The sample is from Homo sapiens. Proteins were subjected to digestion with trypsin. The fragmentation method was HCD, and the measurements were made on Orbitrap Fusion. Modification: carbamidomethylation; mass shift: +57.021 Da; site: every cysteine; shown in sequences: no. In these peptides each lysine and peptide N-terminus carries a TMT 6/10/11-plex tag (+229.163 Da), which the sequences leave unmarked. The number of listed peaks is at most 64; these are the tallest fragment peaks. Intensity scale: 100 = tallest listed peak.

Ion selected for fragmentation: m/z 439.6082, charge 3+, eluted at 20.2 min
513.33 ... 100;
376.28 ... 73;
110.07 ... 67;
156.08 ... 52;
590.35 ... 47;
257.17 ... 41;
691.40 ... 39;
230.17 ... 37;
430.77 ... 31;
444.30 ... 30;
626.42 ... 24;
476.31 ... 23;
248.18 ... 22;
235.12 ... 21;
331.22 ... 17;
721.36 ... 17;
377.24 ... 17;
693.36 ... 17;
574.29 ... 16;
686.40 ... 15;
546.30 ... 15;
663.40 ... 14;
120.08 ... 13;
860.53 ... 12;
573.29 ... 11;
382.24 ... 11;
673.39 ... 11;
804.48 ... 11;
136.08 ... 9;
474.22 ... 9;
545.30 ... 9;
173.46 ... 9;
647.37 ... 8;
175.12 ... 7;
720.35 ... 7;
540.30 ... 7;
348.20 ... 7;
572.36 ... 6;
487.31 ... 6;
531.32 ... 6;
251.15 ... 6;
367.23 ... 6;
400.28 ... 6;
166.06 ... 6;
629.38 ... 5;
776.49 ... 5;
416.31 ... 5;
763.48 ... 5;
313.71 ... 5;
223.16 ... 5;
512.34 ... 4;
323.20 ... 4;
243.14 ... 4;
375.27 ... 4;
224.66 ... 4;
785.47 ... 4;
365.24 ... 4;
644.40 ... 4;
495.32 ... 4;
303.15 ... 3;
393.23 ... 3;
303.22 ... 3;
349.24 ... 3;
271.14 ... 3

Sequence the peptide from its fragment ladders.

The precursor has m/z 439.6082 and charge 3+, which gives a neutral mass of 1315.803 Da.

Start at 19.018 (water plus a proton) and follow the y series from the C-terminus:
y1 376.28: +357.26 = K(+229.16)
y2 513.33: +137.05 = H
y3 626.42: +113.09 = L/I
Interval from the last y ion to the full peptide (MH+): 690.39 = a stretch that the mass alone does not identify

Starting from a proton (1.007), the b series reads from the N-terminus:
b1 377.24: +376.23 = F with the terminal +229.16
b2 476.31: +99.07 = V
b3 590.35: +114.04 = N
b4 691.40: +101.05 = T
b5 804.48: +113.08 = L/I
Interval from the last b ion to the full peptide (MH+ less H2O): 494.32 = possibly H + K(+229.16) (order not shown)

The peptide assignment is FVNTLHK, for which the calculated mass is 1315.802 Da. The steps do not tell L from I, so the letters chosen there are not shown by the ladders.

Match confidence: 99%
Assignments: 110.07 immonium H | 120.08 immonium F | 223.16 int(LH-CO) | 230.17 cleaved tag | 251.15 int(LH) | 257.17 y2^2+ | 313.71 y3^2+ | 349.24 a1 | 376.28 y1 | 377.24 b1 | 476.31 b2 | 495.32 y2-H2O | 513.33 y2 | 590.35 b3 | 626.42 y3 | 663.40 a4 | 673.39 b4-H2O | 691.40 b4 | 776.49 a5 | 804.48 b5